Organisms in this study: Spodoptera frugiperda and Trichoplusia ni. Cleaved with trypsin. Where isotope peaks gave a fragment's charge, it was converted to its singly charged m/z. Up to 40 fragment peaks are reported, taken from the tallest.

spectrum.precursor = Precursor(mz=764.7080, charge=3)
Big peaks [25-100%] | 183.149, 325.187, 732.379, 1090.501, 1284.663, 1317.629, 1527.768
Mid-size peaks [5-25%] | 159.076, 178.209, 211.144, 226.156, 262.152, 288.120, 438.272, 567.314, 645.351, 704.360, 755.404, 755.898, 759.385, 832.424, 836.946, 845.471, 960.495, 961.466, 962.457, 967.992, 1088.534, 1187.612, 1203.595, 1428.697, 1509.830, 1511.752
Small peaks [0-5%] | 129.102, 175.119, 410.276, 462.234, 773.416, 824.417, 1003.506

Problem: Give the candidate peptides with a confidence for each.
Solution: TGEANM(ox)YPKPVQDLSGWNIR
Assignment confidence: near certain, 99%
Alternative assignments: none close

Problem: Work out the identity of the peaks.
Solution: y6 (732.379); y11 (1284.663); internal-PVQ (325.187); y9 (1088.534); y8 (960.495); y7 (845.471); b3 (288.120); y5 (645.351); y13 (1509.830); y13^2+ (755.404); b2 (159.076); y14^2+ (836.946); y10 (1187.612); y1 (175.119)

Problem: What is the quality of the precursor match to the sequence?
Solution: Expected m/z 764.7074; deviation +0.7 ppm.

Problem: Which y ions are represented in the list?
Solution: y1, y5, y6, y7, y8, y9, y10, y11, y13 and y14.

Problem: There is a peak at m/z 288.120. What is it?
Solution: m/z 288.120 = b3; the first 3 residues (TGE), charge 1+.

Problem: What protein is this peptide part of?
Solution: Protein RCC2 homolog (LOC118279904, A0A9R0ERM9, Spodoptera frugiperda), residues 386 to 405 (not unique: other genes encoding it, 2).